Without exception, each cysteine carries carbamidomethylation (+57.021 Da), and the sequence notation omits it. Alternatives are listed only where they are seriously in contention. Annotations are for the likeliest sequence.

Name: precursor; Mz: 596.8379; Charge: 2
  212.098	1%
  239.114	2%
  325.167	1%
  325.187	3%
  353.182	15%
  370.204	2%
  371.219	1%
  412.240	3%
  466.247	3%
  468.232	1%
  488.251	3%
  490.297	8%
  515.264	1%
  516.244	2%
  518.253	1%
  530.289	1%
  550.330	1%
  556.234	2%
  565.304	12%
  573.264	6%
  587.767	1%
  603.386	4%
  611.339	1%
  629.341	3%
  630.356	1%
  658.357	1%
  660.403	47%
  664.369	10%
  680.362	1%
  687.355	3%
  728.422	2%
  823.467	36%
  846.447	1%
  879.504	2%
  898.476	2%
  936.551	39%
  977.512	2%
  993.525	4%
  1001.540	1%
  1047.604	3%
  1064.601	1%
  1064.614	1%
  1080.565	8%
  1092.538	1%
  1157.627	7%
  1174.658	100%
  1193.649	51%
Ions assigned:
660.403  y5
936.551  y7
823.467  y6
353.182  b3-NH3
490.297  y3
573.264  b5-NH3
603.386  y4
1047.604  y8-NH3
412.240  y6++
516.244  b4-NH3
370.204  b3
239.114  b2-H2O
515.264  b4-H2O
1001.540  b8-NH3
1064.614  y8
Proposed peptide: QQLYGIK(hib)TR
Confidence: 0.90
Not ruled out: -
Formula: C53H89N15O16
Theoretical neutral mass: 1191.6612 Da
Precursor mass error: +0.1 ppm
Explained intensity: 42%
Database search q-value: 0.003
Taxon: Mus musculus
Stretches of unproven order: K7-R9

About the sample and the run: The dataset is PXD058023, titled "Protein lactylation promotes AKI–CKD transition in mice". Species: Mus musculus. The peptides come from proteins digested with trypsin. The spectra were recorded on timsTOF Pro. Where isotope peaks gave a fragment's charge, it was converted to its singly charged m/z.